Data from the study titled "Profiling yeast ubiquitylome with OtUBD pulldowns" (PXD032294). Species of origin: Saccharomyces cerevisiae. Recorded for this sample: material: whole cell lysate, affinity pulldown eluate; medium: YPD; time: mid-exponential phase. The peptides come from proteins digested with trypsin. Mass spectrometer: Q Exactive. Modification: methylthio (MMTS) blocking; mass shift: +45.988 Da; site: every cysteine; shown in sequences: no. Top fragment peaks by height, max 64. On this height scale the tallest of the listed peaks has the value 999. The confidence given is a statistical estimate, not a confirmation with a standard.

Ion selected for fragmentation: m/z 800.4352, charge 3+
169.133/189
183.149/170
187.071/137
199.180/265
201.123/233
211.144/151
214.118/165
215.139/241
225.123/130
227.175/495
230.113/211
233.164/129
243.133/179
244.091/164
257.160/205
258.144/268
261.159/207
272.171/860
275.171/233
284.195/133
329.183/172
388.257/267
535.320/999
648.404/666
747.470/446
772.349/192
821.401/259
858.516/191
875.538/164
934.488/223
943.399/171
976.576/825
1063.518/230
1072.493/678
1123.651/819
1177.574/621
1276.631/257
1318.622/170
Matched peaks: 275.171 is y(2), 388.257 is y(3), 535.320 is y(4), 648.404 is y(5), 747.470 is y(6), 875.538 is y(7), 976.576 is y(8), 1123.651 is y(9), 821.401 is b(7), 934.488 is b(8), 1063.518 is b(9), 1177.574 is b(10), 1276.631 is b(11), 257.160 is y(2)-H2O, 258.144 is y(2)-NH3, 858.516 is y(7)-NH3, 187.071 is int GE, 214.118 is int NV, 215.139 is int EL-CO, 225.123 is int EL-H2O, 230.113 is int TQ, 233.164 is int IF-CO, 243.133 is int EL, 244.091 is int EN, 261.159 is int IF, 329.183 is int TQV
Plausible peptides:
#1 LKGEYTELENVFTQVIFIQK, probability 0.99
PTMs: none | Explained intensity: 69% | Bonds covered: 12 of 19 | Protein's organism: Saccharomyces cerevisiae | Measured neutral mass: 2398.284 Da | Order not fixed by the main ion series: L1-E7, Q19-K20